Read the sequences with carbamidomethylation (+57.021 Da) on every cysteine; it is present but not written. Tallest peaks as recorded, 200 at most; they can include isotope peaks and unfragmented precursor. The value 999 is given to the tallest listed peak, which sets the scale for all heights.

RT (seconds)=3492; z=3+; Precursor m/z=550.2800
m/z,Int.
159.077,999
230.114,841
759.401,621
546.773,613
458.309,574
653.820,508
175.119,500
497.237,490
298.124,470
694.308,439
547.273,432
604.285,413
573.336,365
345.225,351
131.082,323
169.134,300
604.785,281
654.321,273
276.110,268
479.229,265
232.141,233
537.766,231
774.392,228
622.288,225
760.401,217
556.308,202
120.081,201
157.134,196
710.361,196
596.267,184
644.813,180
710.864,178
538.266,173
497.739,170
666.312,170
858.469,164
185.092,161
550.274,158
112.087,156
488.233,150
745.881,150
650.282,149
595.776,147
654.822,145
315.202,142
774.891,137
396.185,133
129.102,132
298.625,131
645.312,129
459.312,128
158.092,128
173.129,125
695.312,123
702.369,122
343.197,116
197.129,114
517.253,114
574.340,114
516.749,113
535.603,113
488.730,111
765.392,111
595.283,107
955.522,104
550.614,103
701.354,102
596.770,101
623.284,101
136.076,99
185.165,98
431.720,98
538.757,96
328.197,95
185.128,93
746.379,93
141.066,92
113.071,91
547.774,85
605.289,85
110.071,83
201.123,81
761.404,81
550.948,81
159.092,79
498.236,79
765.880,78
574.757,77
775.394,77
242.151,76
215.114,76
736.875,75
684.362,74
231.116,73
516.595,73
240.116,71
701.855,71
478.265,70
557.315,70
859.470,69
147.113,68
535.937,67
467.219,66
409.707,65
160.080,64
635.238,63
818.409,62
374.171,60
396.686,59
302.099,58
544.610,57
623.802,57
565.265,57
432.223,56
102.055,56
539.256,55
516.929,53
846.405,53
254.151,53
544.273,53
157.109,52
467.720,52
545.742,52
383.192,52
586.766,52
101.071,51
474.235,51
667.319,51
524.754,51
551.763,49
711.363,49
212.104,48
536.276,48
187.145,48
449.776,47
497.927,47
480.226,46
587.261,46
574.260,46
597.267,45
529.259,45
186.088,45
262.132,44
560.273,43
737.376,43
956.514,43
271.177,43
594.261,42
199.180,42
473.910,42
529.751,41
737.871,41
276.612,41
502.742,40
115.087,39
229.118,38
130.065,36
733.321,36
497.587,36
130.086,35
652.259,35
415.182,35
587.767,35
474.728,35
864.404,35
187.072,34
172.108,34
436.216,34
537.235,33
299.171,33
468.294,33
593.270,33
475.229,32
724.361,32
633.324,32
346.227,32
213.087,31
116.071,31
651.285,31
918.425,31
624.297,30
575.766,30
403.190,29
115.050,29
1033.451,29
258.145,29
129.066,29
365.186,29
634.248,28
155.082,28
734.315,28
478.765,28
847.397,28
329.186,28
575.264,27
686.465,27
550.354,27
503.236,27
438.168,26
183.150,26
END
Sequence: TGAIVDVPVGDELLGR with a calcium ion in place of two protons (+37.947 Da) (unlocalised), probability 80%; or TGAIVDVPVGEDLLGR + a calcium ion in place of two protons (+37.947 Da) (site open), probability 10%
These differ by one swap of neighbours.
Precursor neutral mass: 1647.818 Da
Assignments, assuming the first:
y1	175.119
y2	232.141
y3	345.225
y4	458.309
y7	759.401
y8	858.469
y9	955.522
y9 2+	478.265
y11 2+	604.285
y12 2+	653.820
y13 2+	710.361
y13 3+	473.910
y14 2+	745.881
y14 3+	497.587
y15 2+	774.392
y15 3+	516.595
b2	159.077
b3	230.114
b4	343.197
b7	694.308
y1-H2O	157.109
y1-NH3	158.092
y2-NH3	215.114
y3-NH3	328.197
y6-H2O	684.362
y11-H2O 2+	595.283
y11-NH3 2+	595.776
y12-H2O 2+	644.813
y13-H2O 2+	701.354
y14-H2O 2+	736.875
y15-H2O 2+	765.392
y15-NH3 2+	765.880
b2-H2O	141.066
b3-H2O	212.104
a2	131.082
a4	315.202
a7	666.312
p-H2O 3+	544.273
internal GA-CO	101.071
internal GA	129.066
internal AI-CO	157.134
internal VP-CO	169.134
internal AI	185.128
internal VP	197.129
internal GAI	242.151
internal PVG	254.151
internal GDE	302.099
internal GDEL	415.182
imm. E	102.055
imm. R-NH3	112.087
b2 iso1	160.080
b3 iso1	231.116
y3 iso1	346.227
y4 iso1	459.312
y9 2+ iso1	478.765
y15 3+ iso1	516.929
p-H2O 3+ iso1	544.610
y11 2+ iso1	604.785
y11 2+ iso2	605.289
y12-H2O 2+ iso1	645.312
y12 2+ iso1	654.321
y12 2+ iso2	654.822
a7 iso1	667.319
b7 iso1	695.312
y13-H2O 2+ iso1	701.855
y13 2+ iso1	710.864
y13 2+ iso2	711.363
y14-H2O 2+ iso1	737.376
y14-H2O 2+ iso2	737.871
y14 2+ iso1	746.379
y7 iso1	760.401
y7 iso2	761.404
y15 2+ iso1	774.891
y15 2+ iso2	775.394
y8 iso1	859.470

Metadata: Digestion: trypsin. Acquisition details: instrument Q Exactive Plus, fragmentation HCD.